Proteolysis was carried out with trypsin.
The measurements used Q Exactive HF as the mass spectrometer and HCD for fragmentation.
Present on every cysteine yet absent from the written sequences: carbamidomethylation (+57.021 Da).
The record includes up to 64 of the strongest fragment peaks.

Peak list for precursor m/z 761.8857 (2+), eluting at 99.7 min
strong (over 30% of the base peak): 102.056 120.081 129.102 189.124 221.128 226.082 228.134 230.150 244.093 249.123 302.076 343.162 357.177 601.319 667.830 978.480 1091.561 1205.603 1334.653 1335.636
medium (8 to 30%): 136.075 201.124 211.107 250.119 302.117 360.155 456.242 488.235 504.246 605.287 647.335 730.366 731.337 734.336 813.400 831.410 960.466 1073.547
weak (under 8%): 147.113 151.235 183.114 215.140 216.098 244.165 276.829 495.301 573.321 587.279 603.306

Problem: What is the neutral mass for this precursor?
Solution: 1521.757 Da, calculated as (m/z − 1.00728) × 2.

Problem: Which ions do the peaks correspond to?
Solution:
- 189.124: y2
- 230.150: b2
- 488.235: b4
- 601.319: b5
- 730.366: b6
- 831.410: b7
- 978.480: b8
- 1091.561: b9
- 1205.603: b10
- 603.306: b10++
- 1334.653: b11
- 667.830: b11++
- 813.400: b7-H2O
- 960.466: b8-H2O
- 1073.547: b9-H2O
- 573.321: a5
- 216.098: internal NE-CO
- 221.128: internal TF-CO
- 226.082: internal NE-H2O
- 228.134: internal LN
- 244.093: internal NE
- 249.123: internal TF
- 343.162: internal NEV
- 357.177: internal LNE
- 456.242: internal LNEV
- 504.246: internal FLNE
- 102.056: E immonium
- 120.081: F immonium

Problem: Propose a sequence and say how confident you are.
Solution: {"TKEEIETFLNEVA": "99%"}